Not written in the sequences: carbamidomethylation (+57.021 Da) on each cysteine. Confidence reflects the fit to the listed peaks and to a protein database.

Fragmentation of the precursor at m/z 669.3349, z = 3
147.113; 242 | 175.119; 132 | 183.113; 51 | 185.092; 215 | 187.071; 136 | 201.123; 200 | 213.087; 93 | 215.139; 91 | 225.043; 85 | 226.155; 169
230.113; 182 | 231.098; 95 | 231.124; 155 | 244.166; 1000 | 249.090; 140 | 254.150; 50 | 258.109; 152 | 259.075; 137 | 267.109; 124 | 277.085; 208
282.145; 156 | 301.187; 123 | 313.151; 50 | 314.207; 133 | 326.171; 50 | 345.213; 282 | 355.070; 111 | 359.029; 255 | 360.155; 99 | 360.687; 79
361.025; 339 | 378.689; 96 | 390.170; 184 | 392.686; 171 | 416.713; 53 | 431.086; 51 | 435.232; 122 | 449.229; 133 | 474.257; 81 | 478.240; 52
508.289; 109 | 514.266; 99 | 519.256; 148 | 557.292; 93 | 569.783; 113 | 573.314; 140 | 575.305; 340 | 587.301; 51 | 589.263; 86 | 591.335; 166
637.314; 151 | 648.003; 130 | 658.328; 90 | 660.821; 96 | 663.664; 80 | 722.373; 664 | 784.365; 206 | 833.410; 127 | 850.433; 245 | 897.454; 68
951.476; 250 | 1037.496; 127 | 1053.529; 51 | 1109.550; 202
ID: M[Oxidation]EIKHELGTTQFTETPK [99%]
Modified residues: oxidation on M1
Chemical formula: C87H140N22O30S
Monoisotopic mass: 2004.9826 Da
Bond coverage: 12 of 16
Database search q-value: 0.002
Source protein: Ferrichrome-binding periplasmic protein (VSAL_II0151, B6EQD3)
Protein positions: 19-35
Protein's organism: Aliivibrio salmonicida
Peptide ends: one end was not made by the enzyme
Peak identities:
mz,ion
244.166,y2
722.373,y6
575.305,y5
345.213,y3
951.476,y8
850.433,y7
147.113,y1
277.085,b2
784.365,b6
1109.550,y10
390.170,b3
230.113,int. TQ
392.686,b6(2+)
226.155,y2-H2O
637.314,b5-H2O
519.256,b9-H2O(2+)
249.090,a2
259.075,b2-H2O
449.229,b7(2+)
648.003,precursor-CH4SO(3+)
833.410,y7-NH3
267.109,int. HE
569.783,b10-H2O(2+)
508.289,int. EIKH
231.098,int. TE
557.292,y5-H2O
213.087,b2-CH4SO
474.257,y4
663.664,precursor-NH3(3+)
897.454,b7
416.713,y7-H2O(2+)
326.171,b3-CH4SO

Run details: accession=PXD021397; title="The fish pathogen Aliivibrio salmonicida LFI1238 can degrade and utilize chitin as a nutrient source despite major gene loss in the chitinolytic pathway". Source organism: Aliivibrio salmonicida LFI1238. The study tests whether the fish pathogen Aliivibrio salmonicida LFI1238 can degrade and use chitin despite gene decay in its chitinolytic pathway. Proteomics was done on cultures grown on beta-chitin as the sole carbon source, split into supernatant, cell pellet and substrate-bound fractions, to detect the chitinase and lytic polysaccharide monooxygenases. Digest: trypsin. MS2 spectra: HCD, acquired on Q Exactive.